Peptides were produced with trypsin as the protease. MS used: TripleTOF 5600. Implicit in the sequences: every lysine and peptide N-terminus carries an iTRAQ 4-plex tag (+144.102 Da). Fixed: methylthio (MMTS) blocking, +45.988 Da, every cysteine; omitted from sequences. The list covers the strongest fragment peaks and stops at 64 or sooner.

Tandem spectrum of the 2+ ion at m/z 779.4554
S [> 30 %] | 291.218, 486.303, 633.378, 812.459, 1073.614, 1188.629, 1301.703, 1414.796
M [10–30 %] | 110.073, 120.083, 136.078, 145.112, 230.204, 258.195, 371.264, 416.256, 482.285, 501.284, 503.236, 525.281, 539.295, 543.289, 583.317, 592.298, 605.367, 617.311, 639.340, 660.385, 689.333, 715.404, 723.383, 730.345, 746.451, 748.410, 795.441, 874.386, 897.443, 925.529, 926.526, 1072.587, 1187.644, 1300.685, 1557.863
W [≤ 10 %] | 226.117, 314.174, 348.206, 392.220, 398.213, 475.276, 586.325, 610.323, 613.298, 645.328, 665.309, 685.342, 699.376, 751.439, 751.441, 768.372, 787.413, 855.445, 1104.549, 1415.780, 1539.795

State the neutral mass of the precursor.
Applying (m/z − 1.00728) × 2 yields 1556.896 Da.

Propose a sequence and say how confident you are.
LIDFIPVAEQLR (confident, 99%)

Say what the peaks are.
y3: 416.26
y6: 715.40
y7: 812.46
y8: 925.53
y10: 1187.64
b1: 258.20
b3: 486.30
b4: 633.38
b5: 746.45
y7-NH3: 795.44
F immonium: 120.08